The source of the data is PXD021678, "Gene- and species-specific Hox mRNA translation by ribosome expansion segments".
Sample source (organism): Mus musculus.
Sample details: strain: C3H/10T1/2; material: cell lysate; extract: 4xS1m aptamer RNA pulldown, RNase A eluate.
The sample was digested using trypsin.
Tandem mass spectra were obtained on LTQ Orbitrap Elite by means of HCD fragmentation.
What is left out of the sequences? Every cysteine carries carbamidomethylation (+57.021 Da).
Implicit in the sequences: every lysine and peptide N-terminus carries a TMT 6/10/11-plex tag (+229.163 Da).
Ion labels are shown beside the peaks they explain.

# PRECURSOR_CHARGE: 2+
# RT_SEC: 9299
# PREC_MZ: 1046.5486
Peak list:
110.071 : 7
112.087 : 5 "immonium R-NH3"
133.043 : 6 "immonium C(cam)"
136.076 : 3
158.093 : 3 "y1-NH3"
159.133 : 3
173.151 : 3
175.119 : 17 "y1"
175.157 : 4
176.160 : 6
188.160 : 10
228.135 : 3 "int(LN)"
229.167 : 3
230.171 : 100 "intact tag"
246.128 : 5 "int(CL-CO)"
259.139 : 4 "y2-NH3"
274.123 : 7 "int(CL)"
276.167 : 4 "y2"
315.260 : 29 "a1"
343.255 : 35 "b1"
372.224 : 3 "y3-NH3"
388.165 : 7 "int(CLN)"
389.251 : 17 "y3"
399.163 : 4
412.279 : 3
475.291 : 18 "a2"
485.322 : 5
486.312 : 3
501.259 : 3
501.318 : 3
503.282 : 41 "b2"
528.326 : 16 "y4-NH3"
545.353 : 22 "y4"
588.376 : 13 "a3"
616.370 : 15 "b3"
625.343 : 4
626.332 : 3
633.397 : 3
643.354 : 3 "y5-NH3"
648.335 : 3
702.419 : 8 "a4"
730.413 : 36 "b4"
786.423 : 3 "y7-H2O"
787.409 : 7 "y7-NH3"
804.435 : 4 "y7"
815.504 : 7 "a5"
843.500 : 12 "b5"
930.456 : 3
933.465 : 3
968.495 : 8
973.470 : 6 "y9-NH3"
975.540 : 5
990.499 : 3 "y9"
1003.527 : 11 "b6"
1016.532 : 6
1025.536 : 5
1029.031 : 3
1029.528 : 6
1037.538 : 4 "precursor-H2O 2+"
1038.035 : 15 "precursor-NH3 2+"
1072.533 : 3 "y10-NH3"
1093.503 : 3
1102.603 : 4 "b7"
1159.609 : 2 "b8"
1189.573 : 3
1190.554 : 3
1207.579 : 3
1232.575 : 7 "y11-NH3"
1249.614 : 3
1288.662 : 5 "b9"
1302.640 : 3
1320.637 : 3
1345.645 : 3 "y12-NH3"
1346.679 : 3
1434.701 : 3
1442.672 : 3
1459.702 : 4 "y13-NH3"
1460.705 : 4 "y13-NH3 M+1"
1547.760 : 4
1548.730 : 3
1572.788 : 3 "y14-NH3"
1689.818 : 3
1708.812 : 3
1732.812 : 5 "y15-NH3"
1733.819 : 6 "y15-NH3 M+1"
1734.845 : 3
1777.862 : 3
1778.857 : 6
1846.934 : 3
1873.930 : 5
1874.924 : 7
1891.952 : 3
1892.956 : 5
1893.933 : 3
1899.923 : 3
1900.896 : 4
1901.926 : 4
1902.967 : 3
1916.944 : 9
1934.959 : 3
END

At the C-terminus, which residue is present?
Arginine (R).

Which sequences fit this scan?
LCLNICVGESGDRLTR
How sure: confident, 99%
Alternative assignments: n/a